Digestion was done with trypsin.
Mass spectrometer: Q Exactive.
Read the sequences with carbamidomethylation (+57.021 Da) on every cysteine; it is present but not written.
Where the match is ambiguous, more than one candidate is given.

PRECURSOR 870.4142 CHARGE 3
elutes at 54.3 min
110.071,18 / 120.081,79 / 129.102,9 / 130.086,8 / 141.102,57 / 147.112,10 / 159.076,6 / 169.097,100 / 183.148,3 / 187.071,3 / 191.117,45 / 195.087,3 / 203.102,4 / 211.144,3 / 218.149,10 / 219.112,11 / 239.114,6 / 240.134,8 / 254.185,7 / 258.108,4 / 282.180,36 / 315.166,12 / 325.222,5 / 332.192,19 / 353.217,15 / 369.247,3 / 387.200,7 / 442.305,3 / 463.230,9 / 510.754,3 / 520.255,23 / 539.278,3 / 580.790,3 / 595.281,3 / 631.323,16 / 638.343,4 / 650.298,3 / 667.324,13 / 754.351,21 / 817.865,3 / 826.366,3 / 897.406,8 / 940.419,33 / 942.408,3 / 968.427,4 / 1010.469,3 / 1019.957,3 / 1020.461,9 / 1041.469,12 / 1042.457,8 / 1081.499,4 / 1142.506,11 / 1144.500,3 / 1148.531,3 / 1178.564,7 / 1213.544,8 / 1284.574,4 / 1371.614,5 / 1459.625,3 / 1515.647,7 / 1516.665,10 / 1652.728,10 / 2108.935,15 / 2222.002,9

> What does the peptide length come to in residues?
27 residues long.

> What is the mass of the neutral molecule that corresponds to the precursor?
From (m/z − 1.00728) × 3 we get 2608.221 Da.

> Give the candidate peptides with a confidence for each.
1) AFPAIAGEVTHGSSAATTGESFGMNAK	0.99

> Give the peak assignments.
imm(H) 110.071
imm(F) 120.081
y1-H2O 129.102
y1-NH3 130.086
int PA-CO 141.102
y1 147.112
int SA 159.076
int PA 169.097
int GE 187.071
a2 191.117
int HG 195.087
int TT 203.102
y2 218.149
b2 219.112
int TH 239.114
int AGE 258.108
int PAI 282.180
y3-NH3 315.166
y3 332.192
int PAIA 353.217
b4 387.200
y4 463.230
y5 520.255
int PAIAGE 539.278
y6-NH3 650.298
y6 667.324
y7 754.351
y17-H2O++ 817.865
y9 940.419
y21++ 1019.957
y10 1041.469
y11 1142.506
y12 1213.544
y13 1284.574
y14 1371.614
y16 1515.647
y17 1652.728

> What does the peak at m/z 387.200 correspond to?
The identity of the m/z 387.200 peak is b4: the first 4 residues (AFPA), charge 1+.

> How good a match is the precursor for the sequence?
The computed m/z is 870.4149; the error is therefore -0.8 ppm.

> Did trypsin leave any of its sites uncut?
Missed sites: 0.